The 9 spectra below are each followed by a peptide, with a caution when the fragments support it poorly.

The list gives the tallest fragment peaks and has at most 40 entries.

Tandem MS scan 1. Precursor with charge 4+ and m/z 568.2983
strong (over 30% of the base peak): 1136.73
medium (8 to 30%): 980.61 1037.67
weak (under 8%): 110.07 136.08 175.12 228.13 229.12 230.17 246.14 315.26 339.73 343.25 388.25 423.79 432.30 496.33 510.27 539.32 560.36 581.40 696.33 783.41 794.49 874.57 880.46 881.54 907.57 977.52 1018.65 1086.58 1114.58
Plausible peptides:
1. [+229.1629]-RHEMPPHIYAIADTAYR, highly likely, 90%
Interpreted peaks: y1 175.12, y4 510.27, y6 696.33, b4 783.41, b5 880.46, b6 977.52, b7 1114.58, a7 1086.58, imm H 110.07, imm Y 136.08, intact tag 230.17

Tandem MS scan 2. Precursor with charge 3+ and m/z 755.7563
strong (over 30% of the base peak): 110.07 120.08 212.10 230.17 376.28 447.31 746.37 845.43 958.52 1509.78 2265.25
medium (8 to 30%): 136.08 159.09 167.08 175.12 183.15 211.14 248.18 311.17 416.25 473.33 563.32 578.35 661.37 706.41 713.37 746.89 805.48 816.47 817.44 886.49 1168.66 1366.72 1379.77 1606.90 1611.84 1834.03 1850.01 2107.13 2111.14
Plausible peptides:
1. [+229.1629]-WFVSTGK[+229.1629]DNLLNAWR, highly likely, 90%
Interpreted peaks: y1 175.12, y7 886.49, y14 1850.01, b1 416.25, b2 563.32, b8 1379.77, b10 1606.90, b12 1834.03, precursor 2265.25, imm F 120.08, imm W 159.09, intact tag 230.17

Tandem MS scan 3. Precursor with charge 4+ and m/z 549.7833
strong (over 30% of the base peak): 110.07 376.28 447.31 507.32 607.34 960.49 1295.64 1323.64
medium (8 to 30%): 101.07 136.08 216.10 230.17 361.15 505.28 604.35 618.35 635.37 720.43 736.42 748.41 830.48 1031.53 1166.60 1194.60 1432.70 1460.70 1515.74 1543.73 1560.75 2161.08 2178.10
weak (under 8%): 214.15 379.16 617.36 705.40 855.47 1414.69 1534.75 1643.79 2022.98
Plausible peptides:
1. [+229.1629]-SSTSRPDAYEHTQMK[+229.1629], almost certain, 99%
Interpreted peaks: y1 376.28, y2 507.32, y3 635.37, y4 736.42, b3 505.28, b5 748.41, b7 960.49, b8 1031.53, b9 1194.60, b10 1323.64, b11 1460.70, y3-H2O 617.36, y3-NH3 618.35, y5-H2O 855.47, b12-H2O 1543.73, a9 1166.60, a10 1295.64, a11 1432.70, imm Q 101.07, imm H 110.07, imm Y 136.08, intact tag 230.17

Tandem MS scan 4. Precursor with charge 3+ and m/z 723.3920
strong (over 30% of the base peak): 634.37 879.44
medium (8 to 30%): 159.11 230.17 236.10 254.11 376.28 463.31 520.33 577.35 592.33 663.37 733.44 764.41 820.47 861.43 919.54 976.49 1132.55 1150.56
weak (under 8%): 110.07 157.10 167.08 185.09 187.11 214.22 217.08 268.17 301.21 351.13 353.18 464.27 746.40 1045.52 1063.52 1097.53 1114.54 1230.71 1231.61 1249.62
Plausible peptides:
1. [+229.1629]-AYQATDPSSVVSVGGGSK[+229.1629], almost certain, 99%
Interpreted peaks: y1 376.28, y2 463.31, y3 520.33, y4 577.35, y5 634.37, y6 733.44, y7 820.47, y8 919.54, b1 301.21, b2 464.27, b3 592.33, b4 663.37, b5 764.41, b6 879.44, b7 976.49, b8 1063.52, b9 1150.56, b10 1249.62, b5-H2O 746.40, b6-H2O 861.43, b8-H2O 1045.52, b9-H2O 1132.55, b10-H2O 1231.61, internal-VG 157.10, internal-SV-CO 159.11, internal-PS-H2O 167.08, internal-PS 185.09, internal-SV 187.11, internal-TD 217.08, intact tag 230.17

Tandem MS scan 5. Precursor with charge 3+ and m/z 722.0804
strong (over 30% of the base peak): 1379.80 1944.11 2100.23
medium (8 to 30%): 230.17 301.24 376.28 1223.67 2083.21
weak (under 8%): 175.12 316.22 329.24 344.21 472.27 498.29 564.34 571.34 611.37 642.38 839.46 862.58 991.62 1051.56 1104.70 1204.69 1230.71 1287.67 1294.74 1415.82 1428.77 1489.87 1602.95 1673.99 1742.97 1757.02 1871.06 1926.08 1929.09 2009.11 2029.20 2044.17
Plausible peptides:
1. [+229.1629]-NM[+15.9949]AIQQELEK[+229.1629]EK[+229.1629], highly likely, 90%
Interpreted peaks: y1 376.28, y3 862.58, y4 991.62, y5 1104.70, y8 1489.87, y9 1602.95, y10 1673.99, b1 344.21, y11-CH4SO 1757.02, b3-CH4SO 498.29, b4-CH4SO 611.37, a1 316.22, intact tag 230.17

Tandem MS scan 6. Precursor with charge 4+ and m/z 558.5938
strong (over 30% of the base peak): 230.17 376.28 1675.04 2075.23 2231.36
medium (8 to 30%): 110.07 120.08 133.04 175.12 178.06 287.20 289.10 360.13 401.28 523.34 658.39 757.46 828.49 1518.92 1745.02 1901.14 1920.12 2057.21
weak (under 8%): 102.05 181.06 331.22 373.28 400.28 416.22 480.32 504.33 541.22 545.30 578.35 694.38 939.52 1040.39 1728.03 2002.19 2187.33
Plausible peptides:
1. [+229.1629]-TPNLENK[+229.1629]K[+229.1629]DQK[+229.1629], highly likely, 90%
Interpreted peaks: y1 376.28, y2 504.33, y10 1901.14, b1 331.22, b9 1728.03, a2 400.28, precursor 2231.36, imm E 102.05, intact tag 230.17

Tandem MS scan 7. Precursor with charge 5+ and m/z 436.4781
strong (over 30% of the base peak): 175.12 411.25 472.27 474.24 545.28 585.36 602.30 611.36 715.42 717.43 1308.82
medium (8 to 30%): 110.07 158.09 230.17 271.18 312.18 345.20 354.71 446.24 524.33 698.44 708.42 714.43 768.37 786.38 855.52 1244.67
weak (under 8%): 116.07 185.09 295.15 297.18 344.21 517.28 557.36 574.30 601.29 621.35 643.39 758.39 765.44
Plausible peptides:
1. [+229.1629]-NGAIIVDRIYK[+229.1629]TK[+229.1629], highly likely, 90%
Interpreted peaks: b1 344.21, b3 472.27, b4 585.36, b5 698.44, a4 557.36, intact tag 230.17

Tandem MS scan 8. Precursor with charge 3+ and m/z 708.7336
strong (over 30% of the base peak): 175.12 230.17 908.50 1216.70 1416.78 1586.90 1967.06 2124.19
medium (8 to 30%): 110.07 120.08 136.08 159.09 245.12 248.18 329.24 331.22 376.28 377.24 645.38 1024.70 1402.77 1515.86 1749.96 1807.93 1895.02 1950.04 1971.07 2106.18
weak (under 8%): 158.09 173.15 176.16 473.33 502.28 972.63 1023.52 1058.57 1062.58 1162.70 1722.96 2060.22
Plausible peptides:
1. [+229.1629]-GNTLK[+229.1629]EDWIAYISR, almost certain, 99%
Interpreted peaks: y1 175.12, y7 908.50, y8 1023.52, b3 502.28, b5 972.63, b7 1216.70, b8 1402.77, b9 1515.86, b10 1586.90, b11 1749.96, y1-NH3 158.09, y2-NH3 245.12, precursor 2124.19, imm Y 136.08, imm W 159.09, intact tag 230.17

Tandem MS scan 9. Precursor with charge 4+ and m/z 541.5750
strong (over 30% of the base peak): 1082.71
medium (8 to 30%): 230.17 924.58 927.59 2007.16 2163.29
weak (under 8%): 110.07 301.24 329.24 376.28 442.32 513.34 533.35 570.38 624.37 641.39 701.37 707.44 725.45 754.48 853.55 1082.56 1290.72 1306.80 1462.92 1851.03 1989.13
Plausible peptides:
1. [+229.1629]-EVQDEEK[+229.1629]NK[+229.1629]K[+229.1629], about even, 60%
Interpreted peaks: y1 376.28, y6 1462.92, b4 701.37, precursor 2163.29, intact tag 230.17

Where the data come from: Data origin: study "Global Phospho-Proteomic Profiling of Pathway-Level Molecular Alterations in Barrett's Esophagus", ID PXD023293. The sample is from Homo sapiens. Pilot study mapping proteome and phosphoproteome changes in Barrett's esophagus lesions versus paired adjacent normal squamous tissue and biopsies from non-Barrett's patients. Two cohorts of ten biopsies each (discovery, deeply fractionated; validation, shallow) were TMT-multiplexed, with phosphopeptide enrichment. The proteins had been digested by trypsin. Mass spectrometer used: Q Exactive HF-X. Charge deconvolution was applied to those fragments whose charge was readable.